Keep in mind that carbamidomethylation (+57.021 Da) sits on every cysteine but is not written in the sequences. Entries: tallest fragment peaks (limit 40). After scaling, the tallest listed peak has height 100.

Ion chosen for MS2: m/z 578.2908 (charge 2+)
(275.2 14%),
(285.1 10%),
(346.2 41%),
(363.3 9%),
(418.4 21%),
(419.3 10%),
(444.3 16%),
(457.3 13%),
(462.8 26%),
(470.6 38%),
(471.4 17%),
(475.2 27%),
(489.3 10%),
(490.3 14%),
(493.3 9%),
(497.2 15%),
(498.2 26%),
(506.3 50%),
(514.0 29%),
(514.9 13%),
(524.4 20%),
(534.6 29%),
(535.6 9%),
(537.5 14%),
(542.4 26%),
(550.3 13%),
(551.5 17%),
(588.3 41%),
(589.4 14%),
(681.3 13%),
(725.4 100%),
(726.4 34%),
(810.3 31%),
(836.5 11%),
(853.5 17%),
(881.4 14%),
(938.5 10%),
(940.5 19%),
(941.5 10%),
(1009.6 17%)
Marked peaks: y7 (725.4), y10^2+ (506.3), y4 (346.2), y6 (588.3), y9^2+ (470.6), y7 isotope (726.4), b8 (810.3), y5 (475.2), y9 (940.5), y8 (853.5), b11 (1009.6), y3 (275.2), y6 isotope (589.4), b9 (881.4), b6-H2O (550.3), y5-H2O (457.3), b7 (681.3), b4-H2O (285.1), y9 isotope (941.5), b10 (938.5), y7^2+ (363.3)
Candidates:
1. SGASQHLEAGAK - firm, 99%
Molecular formula: C47H78N16O18 | Theoretical neutral mass: 1154.5680 Da | Share of listed intensity explained: 62% | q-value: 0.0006 | From protein: Glyceraldehyde-3-phosphate dehydrogenase (gap, Q602B4) | Protein positions: 109-120 | Species: Mesomycoplasma hyopneumoniae | Neutral mass: 1154.567 Da

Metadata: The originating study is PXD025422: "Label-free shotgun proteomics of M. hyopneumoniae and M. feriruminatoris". Species in the dataset: Mesomycoplasma hyopneumoniae 232 and Mycoplasma feriruminatoris. Washed cell pellets lysed in urea or SDS (FASP) buffer, reduced, alkylated, digested with Lys-C then trypsin, C18 desalted; nanoLC C18 120 min gradient on LTQ-Orbitrap Velos Pro, positive DDA top-20 CID. Sample conditions: strain: 232; material: cells; medium: Hayflick medium without glucose with 0.5% sodium pyruvate; time: 48 h growth. The peptides result from digestion with trypsin. Instrument: LTQ Orbitrap Velos; fragmentation: CID. Fragment tolerance: 0.5 m/z.